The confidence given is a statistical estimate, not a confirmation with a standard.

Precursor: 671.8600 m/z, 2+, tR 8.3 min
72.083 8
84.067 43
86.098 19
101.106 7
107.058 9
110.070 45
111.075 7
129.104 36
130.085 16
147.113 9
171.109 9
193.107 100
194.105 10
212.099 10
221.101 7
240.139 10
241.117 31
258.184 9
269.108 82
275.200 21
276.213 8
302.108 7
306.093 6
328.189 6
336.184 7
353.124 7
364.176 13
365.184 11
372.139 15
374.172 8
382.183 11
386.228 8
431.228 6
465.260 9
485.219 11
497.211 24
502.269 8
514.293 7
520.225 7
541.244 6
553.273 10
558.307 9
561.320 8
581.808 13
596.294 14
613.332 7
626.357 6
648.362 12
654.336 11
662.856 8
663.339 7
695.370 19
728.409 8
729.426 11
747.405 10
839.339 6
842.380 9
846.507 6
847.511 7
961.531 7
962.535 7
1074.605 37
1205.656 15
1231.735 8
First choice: HMLDVVSGTQKK - almost certain
Molecular formula: C57H99N17O18S
Calculated monoisotopic mass: 1341.7075 Da
Share of listed intensity explained: 55%
Cleavages seen: 9 of 11
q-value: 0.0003
Order taken from the database: G8-Q10
Fragment assignments: 72.083 -> imm V; 86.098 -> imm L/I; 101.106 -> imm K; 110.070 -> imm H; 111.075 -> imm H isotope; 129.104 -> y1-18; 130.085 -> y1-17; 147.113 -> y1; 241.117 -> a2; 258.184 -> y2-17; 269.108 -> b2; 275.200 -> y2; 328.189 -> int. LDV; 364.176 -> b3-18; 374.172 -> int. SGTQ; 382.183 -> b3; 386.228 -> y3-17; 497.211 -> b4; 561.320 -> y5; 596.294 -> b5; 648.362 -> y6; 662.856 -> prec-18(2+); 663.339 -> prec-17(2+); 695.370 -> b6; 729.426 -> y7-18; 846.507 -> y8; 961.531 -> y9; 962.535 -> y9 isotope; 1074.605 -> y10; 1205.656 -> y11

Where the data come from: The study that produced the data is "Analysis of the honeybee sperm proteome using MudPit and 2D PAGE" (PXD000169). Biological source: Apis mellifera. Semen from mature males pooled, sperm pelleted by repeated centrifugation in Hayes solution; trypsin digestion; MudPIT: strong cation exchange then C18 reverse-phase HPLC on Agilent QTOF; 2D PAGE spots on C18 with Agilent ion trap. Enzymatic digestion was performed using trypsin.